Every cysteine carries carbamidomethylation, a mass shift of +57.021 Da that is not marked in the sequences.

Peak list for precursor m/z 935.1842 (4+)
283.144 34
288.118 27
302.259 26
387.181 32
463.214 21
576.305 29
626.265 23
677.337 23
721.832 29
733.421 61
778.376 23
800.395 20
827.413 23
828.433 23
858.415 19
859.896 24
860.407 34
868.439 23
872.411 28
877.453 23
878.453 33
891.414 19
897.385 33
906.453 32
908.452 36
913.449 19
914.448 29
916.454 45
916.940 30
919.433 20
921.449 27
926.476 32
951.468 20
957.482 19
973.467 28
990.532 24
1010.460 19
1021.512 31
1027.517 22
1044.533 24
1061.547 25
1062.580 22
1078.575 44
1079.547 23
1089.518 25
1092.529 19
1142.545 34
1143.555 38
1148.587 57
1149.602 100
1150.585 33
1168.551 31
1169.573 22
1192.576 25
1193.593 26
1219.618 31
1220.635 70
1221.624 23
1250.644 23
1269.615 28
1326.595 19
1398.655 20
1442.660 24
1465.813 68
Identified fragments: a2 283.144, TAD internal 288.118, y6 576.305, y14^2+ 721.832, y15^2+ 778.376, y8 800.395, y16^2+ 859.896, b15^2+ 897.385, y9 914.448, y17^2+ 916.454, y25^3+ 921.449, b17^2+ 1010.460, y10 1027.517, y11 1142.545, y11 iso1 1143.555, b20-NH3^2+ 1168.551, y14 1442.660
Peptide call: YFNDADLHETADYTHIIYIGNEDLNSHSAATAR [strong]
Modifications: none
Elemental formula: C163H237N45O57
Error: +1.3 ppm
Backbone bonds with an ion: 11 of 32
Order not shown by the fragments: Y1-H8, E9-H15, G20-E22, S26-H27, S28-R33

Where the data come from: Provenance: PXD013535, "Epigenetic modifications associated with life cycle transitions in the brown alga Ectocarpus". organism=Ectocarpus siliculosus. Recorded for this sample: strain: Ec32; material: histones from isolated nuclei; extract: acid-extracted histones, SDS-PAGE gel band, protease digest. The peptides come from proteins digested with trypsin. The instrument was Q Exactive HF-X, and the fragmentation method was HCD.